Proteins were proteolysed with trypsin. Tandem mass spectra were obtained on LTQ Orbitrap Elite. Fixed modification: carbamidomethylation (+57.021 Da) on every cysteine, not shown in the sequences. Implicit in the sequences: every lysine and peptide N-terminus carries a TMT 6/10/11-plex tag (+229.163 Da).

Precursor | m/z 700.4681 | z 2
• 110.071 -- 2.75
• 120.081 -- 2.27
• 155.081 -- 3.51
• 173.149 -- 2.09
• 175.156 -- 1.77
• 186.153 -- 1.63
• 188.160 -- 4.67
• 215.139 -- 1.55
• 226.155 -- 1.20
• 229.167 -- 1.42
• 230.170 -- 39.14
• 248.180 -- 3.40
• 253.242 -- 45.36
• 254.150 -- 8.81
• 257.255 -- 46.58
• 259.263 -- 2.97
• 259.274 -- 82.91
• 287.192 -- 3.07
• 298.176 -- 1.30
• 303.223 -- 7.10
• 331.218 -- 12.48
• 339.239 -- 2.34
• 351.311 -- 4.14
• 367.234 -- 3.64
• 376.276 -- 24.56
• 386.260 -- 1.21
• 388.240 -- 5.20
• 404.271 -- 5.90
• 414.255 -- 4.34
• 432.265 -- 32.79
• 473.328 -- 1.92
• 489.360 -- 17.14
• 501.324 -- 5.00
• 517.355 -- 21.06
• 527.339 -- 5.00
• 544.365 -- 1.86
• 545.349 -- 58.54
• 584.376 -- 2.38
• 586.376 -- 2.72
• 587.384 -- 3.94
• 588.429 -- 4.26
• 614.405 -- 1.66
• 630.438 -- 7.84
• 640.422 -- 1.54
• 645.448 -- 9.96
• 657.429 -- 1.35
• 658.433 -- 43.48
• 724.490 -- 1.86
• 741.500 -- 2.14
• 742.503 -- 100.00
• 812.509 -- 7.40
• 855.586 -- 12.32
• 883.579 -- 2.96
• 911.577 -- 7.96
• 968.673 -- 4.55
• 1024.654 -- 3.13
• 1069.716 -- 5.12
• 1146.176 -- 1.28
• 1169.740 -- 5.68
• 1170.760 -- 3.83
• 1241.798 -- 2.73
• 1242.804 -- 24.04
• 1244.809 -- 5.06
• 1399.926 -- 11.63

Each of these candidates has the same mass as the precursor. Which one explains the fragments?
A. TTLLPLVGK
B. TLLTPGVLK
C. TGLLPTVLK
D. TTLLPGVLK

Result: D, TTLLPGVLK. The matched b and y ions number 11 for A, 11 for B, 11 for C and 15 for D.

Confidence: 0.99
What each peak is:
ion	m/z
y5	742.503
b3	545.349
b4	658.433
intact tag	230.170
b2	432.265
y1	376.276
a3	517.355
y2	489.360
b1	331.218
y6	855.586
parent	1399.926
y4	645.448
internal PGV	254.150
b7	911.577
a4	630.438
b6	812.509
a1	303.223
a2	404.271
y8	1069.716
b3-18	527.339
y7	968.673
b2-18	414.255
y3	588.429
internal LPGV	367.234
internal PG	155.081
b8	1024.654
a7	883.579
internal TL	215.139
b4-18	640.422